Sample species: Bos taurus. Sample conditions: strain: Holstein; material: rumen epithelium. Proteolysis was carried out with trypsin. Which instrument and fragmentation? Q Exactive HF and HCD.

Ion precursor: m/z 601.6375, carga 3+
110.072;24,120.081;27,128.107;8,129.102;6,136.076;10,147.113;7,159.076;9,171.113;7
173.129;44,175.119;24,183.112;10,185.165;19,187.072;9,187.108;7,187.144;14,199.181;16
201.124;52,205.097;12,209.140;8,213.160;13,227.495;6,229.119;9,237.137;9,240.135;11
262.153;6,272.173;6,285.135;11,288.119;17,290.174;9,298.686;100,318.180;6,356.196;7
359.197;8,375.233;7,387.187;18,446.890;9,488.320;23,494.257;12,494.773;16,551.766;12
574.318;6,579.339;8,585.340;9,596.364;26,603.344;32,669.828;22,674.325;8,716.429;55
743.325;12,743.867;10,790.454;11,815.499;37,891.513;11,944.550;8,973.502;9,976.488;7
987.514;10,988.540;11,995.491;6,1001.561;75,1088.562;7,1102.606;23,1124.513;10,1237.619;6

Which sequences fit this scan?
FGLFHVDFEDPARPR
How sure: 99%

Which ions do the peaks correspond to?
y(1) at 175.119, y(2) at 272.173, y(5) at 596.364, y(5)²⁺ at 298.686, y(6)²⁺ at 356.196, y(8) at 987.514, y(8)²⁺ at 494.257, y(9)²⁺ at 551.766, y(11)²⁺ at 669.828, b(2) at 205.097, b(3) at 318.180, y(5)-NH3 at 579.339, y(5)-NH3²⁺ at 290.174, Imm-H at 110.072, Imm-F at 120.081

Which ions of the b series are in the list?
b2 and b3.

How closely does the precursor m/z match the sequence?
Error in ppm: +0.4 (calculated m/z 601.6373).

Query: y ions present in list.
y1, y2, y5, y6, y8, y9 and y11.

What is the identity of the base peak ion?
What appears at m/z 298.686 is y(5)²⁺, namely the last 5 residues (PARPR), charge 2+.